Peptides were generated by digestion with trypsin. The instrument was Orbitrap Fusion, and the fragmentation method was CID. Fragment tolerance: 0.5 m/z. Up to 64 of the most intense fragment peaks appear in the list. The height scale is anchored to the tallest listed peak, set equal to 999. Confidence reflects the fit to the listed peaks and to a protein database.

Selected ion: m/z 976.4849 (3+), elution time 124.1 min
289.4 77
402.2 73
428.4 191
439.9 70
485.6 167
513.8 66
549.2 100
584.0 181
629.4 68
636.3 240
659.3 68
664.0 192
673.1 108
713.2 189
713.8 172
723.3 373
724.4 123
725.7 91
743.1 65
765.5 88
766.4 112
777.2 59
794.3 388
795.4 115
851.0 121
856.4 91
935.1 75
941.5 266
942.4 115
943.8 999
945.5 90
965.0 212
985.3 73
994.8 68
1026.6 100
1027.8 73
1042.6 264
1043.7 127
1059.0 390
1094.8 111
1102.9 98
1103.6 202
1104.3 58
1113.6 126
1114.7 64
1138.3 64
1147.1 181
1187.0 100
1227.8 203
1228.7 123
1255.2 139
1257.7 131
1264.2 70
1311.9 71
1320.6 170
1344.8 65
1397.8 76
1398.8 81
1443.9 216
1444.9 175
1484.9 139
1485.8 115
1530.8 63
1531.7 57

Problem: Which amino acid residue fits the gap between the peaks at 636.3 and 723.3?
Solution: gap=87.0; residue=serine (S); residue mass=87.0

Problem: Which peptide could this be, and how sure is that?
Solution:
1. (tmt)-VVGPNC(cam)LGC(cam)ASVSGLNATFASSM(ox)INR (0.99)

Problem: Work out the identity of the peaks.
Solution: 289.4 (y2), 402.2 (y3), 428.4 (b2), 485.6 (b3 or b7^2), 549.2 (y4), 636.3 (y5), 673.1 (b11^2), 723.3 (y6), 724.4 (y6+i), 743.1 (y14^2), 766.4 (b13^2), 794.3 (y7), 795.4 (y7+i), 851.0 (b15^2), 856.4 (b6), 941.5 (y8), 942.4 (y8+i), 943.8 (b17^2), 985.3 (b18-18^2), 1026.6 (b8), 1027.8 (y20-18^2), 1042.6 (y9), 1043.7 (y9+i), 1059.0 (b19-18^2), 1113.6 (y10), 1114.7 (y10+i), 1227.8 (y11), 1228.7 (y11+i), 1257.7 (b10), 1320.6 (b24^2), 1344.8 (b11), 1397.8 (y13), 1398.8 (y13+i), 1443.9 (b12), 1444.9 (b12+i), 1484.9 (y14), 1485.8 (y14+i), 1530.8 (b13), 1531.7 (b13+i)

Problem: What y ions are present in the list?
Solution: y2, y3, y4, y5, y6, y7, y8, y9, y10, y11, y13 and y14.